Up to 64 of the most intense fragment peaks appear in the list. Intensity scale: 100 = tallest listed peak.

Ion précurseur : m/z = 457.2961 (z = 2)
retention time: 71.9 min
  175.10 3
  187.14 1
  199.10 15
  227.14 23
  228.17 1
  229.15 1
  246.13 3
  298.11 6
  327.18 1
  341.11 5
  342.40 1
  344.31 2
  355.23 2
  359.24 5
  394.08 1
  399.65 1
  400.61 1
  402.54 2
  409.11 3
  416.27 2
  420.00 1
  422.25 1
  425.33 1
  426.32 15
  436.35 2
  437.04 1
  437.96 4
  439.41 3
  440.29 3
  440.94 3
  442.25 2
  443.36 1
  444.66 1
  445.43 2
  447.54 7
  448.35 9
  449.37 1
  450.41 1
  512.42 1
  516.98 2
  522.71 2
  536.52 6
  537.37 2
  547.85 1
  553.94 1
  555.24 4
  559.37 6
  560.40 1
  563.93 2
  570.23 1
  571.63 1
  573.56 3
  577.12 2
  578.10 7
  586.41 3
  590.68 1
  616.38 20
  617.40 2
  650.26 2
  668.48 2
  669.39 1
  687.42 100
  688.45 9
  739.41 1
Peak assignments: 687.42 [y7], 227.14 [b2], 616.38 [y6], 199.10 [a2], 426.32 [a5], 688.45 [y7 M+1], 448.35 [prec-H2O²⁺], 559.37 [y5], 298.11 [b3], 359.24 [y3], 555.24 [b6], 246.13 [y2], 175.10 [y1], 668.48 [b7], 355.23 [b4], 617.40 [y6 M+1], 560.40 [y5 M+1]
Peptide call: LLAGVTIAR 0.99
Modified residues: none
Molecular formula: C41H76N12O11
Cleavages seen: 6 of 8
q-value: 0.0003
Measured neutral mass: 912.578 Da

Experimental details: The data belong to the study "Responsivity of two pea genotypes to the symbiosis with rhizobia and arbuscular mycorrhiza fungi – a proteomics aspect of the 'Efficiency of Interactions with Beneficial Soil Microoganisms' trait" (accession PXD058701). Sample origin: Lathyrus oleraceus. Experimental condition: strain: k-3358 (low responsive); material: root; treatment: non-inoculated control; time: 4 weeks growth; medium: non-sterile soil. Proteolytic enzyme: trypsin. Measured on LTQ Orbitrap (CID). Fragments were measured at unit resolution, so match them within 0.5 m/z.